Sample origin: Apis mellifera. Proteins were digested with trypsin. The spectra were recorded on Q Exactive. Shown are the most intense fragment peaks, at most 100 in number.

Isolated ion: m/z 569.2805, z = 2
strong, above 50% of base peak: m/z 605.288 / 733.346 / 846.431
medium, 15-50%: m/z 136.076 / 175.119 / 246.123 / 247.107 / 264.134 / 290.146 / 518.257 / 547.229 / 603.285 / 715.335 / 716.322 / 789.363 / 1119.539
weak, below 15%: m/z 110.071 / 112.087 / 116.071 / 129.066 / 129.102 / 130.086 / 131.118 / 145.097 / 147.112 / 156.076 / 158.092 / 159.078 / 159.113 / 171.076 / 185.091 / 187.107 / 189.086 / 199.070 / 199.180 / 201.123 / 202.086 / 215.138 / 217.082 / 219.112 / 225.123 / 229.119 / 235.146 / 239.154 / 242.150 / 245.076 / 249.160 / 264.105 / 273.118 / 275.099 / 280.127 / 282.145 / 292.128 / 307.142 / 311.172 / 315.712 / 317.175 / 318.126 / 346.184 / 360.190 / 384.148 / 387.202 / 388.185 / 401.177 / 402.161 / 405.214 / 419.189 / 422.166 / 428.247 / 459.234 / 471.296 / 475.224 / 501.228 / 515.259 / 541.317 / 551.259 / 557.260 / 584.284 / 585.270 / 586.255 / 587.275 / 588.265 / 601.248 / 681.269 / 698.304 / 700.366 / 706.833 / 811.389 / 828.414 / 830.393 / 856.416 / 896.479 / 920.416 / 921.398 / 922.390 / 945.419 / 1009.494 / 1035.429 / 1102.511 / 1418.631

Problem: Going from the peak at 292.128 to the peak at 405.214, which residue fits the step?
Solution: The spacing comes out at 113.086. That corresponds to leucine or isoleucine (L/I), residue mass 113.084.

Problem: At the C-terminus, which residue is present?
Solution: Arginine, R.

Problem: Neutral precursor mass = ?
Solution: A neutral mass of 1136.546 Da follows from (m/z − 1.00728) × 2.

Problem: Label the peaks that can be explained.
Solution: 846.431: y7, 605.288: y5, 733.346: y6, 175.119: y1, 716.322: y6-NH3, 264.134: a2, 290.146: y2, 715.335: y6-H2O, 518.257: y4, 136.076: imm. Y, 419.189: y3, 1009.494: y8, 405.214: b3, 292.128: b2, 387.202: b3-H2O, 388.185: b3-NH3, 242.150: int LQ, 158.092: y1-NH3, 587.275: y5-H2O, 515.259: b4-H2O, 273.118: y2-NH3, 275.099: b2-NH3, 828.414: y7-H2O, 229.119: int VE, 402.161: y3-NH3, 588.265: y5-NH3, 401.177: y3-H2O, 159.113: int SV-CO, 201.123: int VE-CO, 245.076: int ED, 187.107: int SV, 112.087: imm. R-NH3, 501.228: y4-NH3, 428.247: int LQSV

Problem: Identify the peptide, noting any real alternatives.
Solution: QYLQSVEDR
Confidence in the match: 0.99
Could also be: none
Probably co-isolated: TDMWQEGNR, charge 2, m/z 568.74; its peaks: 217.082: b2, 346.184: y3, 475.224: y4, 603.285: y5, 789.363: y6, 1035.429: y8